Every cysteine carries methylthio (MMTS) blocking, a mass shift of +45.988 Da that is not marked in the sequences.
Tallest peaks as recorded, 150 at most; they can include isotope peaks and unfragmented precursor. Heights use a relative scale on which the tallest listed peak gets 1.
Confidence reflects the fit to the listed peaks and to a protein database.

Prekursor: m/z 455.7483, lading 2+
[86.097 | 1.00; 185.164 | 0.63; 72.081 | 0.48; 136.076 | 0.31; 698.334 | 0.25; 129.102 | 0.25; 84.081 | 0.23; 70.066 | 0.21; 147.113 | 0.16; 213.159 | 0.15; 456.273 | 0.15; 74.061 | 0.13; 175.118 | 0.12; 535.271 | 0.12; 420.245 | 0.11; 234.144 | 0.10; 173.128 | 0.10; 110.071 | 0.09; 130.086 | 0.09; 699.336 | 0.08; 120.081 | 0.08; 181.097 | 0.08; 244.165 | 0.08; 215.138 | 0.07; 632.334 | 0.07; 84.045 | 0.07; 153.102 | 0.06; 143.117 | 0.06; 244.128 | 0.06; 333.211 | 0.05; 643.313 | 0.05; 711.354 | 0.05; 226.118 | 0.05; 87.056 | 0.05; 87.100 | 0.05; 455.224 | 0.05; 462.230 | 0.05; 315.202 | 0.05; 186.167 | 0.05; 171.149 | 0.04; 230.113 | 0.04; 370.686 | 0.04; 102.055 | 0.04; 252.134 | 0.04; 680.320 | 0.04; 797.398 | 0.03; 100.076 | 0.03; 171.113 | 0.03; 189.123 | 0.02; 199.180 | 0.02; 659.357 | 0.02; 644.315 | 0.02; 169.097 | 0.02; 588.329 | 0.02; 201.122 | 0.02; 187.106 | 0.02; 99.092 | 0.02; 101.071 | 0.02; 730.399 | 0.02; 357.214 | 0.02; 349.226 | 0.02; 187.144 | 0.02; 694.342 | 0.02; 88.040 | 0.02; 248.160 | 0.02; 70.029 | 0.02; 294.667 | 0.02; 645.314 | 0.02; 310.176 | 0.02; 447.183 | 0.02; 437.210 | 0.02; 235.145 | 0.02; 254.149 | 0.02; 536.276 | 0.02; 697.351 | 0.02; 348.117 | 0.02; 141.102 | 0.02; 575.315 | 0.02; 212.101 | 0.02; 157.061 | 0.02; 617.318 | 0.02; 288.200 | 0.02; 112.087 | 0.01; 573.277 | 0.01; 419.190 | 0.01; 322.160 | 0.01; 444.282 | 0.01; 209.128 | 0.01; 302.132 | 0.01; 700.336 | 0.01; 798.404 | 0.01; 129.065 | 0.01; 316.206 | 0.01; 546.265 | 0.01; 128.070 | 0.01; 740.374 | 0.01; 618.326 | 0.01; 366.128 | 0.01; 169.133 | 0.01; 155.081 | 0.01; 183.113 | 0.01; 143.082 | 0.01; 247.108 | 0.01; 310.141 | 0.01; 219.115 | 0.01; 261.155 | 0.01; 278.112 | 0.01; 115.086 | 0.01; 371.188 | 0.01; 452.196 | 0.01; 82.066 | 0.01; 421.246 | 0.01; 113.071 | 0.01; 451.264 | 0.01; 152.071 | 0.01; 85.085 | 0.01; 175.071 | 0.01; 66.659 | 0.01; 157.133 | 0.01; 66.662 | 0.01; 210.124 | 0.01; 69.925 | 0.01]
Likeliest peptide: LVYN[Deamidated]SVSK
Match confidence: 0.99
Modified residues: deamidation on N4 | Formula: C41H67N9O14 | Calculated monoisotopic mass: 909.4807 Da | Explained intensity: 60% | Cleavages seen: 7 of 7 | Protein: Arginase (CAR1, P00812) | Position in protein: 101-108 | Protein's organism: Saccharomyces cerevisiae
Labelled peaks: 72.081 (imm. V), 84.081 (imm. K-NH3), 85.085 (imm. K-NH3 13C), 86.097 (imm. L/I), 87.100 (imm. L/I 13C), 129.102 (y1-H2O), 130.086 (y1-NH3), 136.076 (imm. Y), 147.113 (y1), 169.097 (int SV-H2O), 185.164 (a2), 186.167 (a2 13C), 187.106 (int SV), 213.159 (b2), 234.144 (y2), 235.145 (y2 13C), 302.132 (int N[Deamidated]SV), 315.202 (y3-H2O), 316.206 (y3-H2O 13C), 333.211 (y3), 348.117 (int YN[Deamidated]S-H2O), 366.128 (int YN[Deamidated]S), 420.245 (y4), 421.246 (y4 13C), 535.271 (y5), 536.276 (y5 13C), 680.320 (y6-H2O), 698.334 (y6), 699.336 (y6 13C), 700.336 (y6 13C2), 797.398 (y7), 798.404 (y7 13C)

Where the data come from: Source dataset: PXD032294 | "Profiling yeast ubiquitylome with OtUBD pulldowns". This sample is of Saccharomyces cerevisiae origin. The study tests an affinity resin built from a high-affinity ubiquitin-binding domain (OtUBD) for enriching ubiquitylated proteins from budding yeast lysates. One experiment compares OtUBD resin with a control resin under native and denaturing lysis. A second compares OtUBD-enriched ubiquitylomes of wild-type yeast with E3 ligase deletion strains (bre1Δ, pib1Δ) by label-free quantitation. Conditions of this sample: material: whole cell lysate, affinity pulldown eluate; medium: YPD; time: mid-exponential phase. The digesting enzyme was trypsin. Data were collected on Q Exactive.